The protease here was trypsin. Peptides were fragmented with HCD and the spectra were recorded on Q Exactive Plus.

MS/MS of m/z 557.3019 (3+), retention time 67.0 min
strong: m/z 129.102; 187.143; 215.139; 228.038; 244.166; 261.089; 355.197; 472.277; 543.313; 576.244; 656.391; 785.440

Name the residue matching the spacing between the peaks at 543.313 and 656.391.
The gap comes to 113.078. The residue that fits is leucine or isoleucine (L/I), residue mass 113.084.

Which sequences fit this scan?
MEFPAPVIEIAVEPK [confident]

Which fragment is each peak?
y2 (244.166), y3-H2O (355.197), b2 (261.089), y5 (543.313), y6 (656.391), y7 (785.440), y1-H2O (129.102), b5 (576.244), y4 (472.277)

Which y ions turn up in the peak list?
y2, y4, y5, y6 and y7.

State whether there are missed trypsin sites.
Count: 0.

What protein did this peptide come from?
Elongation factor G (fusA, B8H414), residues 402 to 416.

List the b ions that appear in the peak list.
b2 and b5.